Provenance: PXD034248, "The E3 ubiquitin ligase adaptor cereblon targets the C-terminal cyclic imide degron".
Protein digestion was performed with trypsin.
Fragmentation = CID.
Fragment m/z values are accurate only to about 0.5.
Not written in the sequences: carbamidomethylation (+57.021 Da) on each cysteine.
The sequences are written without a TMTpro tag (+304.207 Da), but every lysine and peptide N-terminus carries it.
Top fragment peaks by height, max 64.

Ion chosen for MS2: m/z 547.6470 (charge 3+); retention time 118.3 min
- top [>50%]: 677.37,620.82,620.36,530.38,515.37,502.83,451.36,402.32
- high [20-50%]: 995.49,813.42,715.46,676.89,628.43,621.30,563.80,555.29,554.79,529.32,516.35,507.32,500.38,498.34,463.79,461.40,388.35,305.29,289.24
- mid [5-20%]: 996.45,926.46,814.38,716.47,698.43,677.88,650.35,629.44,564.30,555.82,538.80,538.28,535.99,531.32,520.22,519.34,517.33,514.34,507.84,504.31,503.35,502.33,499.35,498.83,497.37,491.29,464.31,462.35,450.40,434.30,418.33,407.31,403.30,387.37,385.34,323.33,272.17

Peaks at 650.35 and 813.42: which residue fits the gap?
Delta = 163.07; match: tyrosine (Y) (residue mass 163.06).

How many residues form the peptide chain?
11 amino acid residues.

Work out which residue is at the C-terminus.
Arginine, i.e. R.

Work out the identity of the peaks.
289.24 is y2, 402.32 is y3, 515.37 is y4, 628.43 is y5, 715.46 is y6, 650.35 is b3, 813.42 is b4, 926.46 is b5, 463.79 is b5²⁺, 563.80 is b7²⁺, 620.36 is b8²⁺, 677.37 is b9²⁺, 272.17 is y2-NH3, 385.34 is y3-NH3, 497.37 is y4-H2O, 698.43 is y6-NH3, 995.49 is b6-H2O, 554.79 is b7-H2O²⁺, 498.34 is b6-H2O²⁺ or y4-NH3, 507.32 is a2 or b6²⁺, 403.30 is y3+i, 516.35 is y4+i, 629.44 is y5+i, 716.47 is y6+i, 814.38 is b4+i, 996.45 is b6-H2O+i

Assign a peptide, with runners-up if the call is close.
TEDYLSLILNR
Conf.: almost certain

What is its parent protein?
Albumin (ALB, P02769, Bos taurus), residues 472 to 482.

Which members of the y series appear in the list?
y2, y3, y4, y5 and y6.

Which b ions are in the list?
b3, b4, b5, b7, b8 and b9.

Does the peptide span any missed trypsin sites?
Zero.